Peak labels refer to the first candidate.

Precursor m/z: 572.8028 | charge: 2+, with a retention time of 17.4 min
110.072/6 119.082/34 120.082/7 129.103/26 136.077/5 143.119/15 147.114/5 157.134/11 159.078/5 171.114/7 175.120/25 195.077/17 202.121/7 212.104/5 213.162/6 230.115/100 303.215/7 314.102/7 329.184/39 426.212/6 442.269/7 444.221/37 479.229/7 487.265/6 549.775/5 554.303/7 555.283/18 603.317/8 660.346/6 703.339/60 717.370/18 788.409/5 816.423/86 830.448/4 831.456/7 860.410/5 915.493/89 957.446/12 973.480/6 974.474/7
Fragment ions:
175.120  y1 +R
703.339  y5
816.423  y6 +I
915.493  y7 +V
230.115  b2 +TQ
329.184  b3 +V
442.269  b4 +I
212.104  b2-H2O
202.121  a2
213.162  internal-VI
110.072  imm(H)
136.077  imm(Y)
Proposed sequence: TQVIMPYHR
P(correct): 99%
Mods: none
Precursor error: +4.5 ppm
Backbone bonds with an ion: 4 of 8
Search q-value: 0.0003
Precursor neutral mass: 1143.591 Da
Stretches of unproven order: T1-Q2, M5-H8

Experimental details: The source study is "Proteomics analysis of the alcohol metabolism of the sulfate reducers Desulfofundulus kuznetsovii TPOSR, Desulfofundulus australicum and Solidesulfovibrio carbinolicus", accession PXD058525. Sample conditions: material: cells; genotype: wild type; treatment: electron donor: methanol; dose: 20 mM; medium: sulfate basal medium with cobalt and vitamin B12; time: mid-exponential phase. The proteins had been digested by trypsin. Instrument = Orbitrap Exploris 480; fragmentation = HCD.